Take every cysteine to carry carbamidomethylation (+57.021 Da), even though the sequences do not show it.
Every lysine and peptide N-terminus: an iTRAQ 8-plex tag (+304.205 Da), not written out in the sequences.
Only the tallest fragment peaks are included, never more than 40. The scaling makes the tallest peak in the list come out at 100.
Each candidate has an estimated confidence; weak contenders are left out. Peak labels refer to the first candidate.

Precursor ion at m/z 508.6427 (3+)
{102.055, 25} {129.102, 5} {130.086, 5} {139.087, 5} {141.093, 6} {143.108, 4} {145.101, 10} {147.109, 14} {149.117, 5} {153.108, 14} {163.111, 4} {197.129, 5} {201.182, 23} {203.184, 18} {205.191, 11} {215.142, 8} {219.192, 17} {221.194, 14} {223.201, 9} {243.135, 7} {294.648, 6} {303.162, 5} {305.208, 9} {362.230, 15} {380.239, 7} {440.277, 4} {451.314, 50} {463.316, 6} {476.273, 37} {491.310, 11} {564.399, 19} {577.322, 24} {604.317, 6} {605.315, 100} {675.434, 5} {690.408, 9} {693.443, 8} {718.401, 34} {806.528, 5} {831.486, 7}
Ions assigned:
451.314: y1+ +K
564.399: y2+ +L
693.443: y3+ +E
806.528: y4+ +L
362.230: b1+ +G
476.273: b2+ +N
605.315: b3+ +E
718.401: b4+ +I
831.486: b5+ +L
675.434: y3-H2O+
577.322: a3+
690.408: a4+
243.135: internal EI
102.055: immonium E
305.208: tag ion
Best hit: GNEILELK - secure
Chemical formula: C54[13C]14H118N16[15N]2O20
Bond coverage: 7 of 7
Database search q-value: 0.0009
Order taken from the database: none

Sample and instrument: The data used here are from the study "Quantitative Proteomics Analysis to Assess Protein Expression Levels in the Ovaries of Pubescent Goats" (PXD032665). The sample was sourced from Capra hircus. Conditions of this sample: strain: Anhui white goat; material: ovary; itraq mix: prepubertal and pubertal ovaries. The digestion used trypsin. The experiment used Q Exactive HF as its mass spectrometer.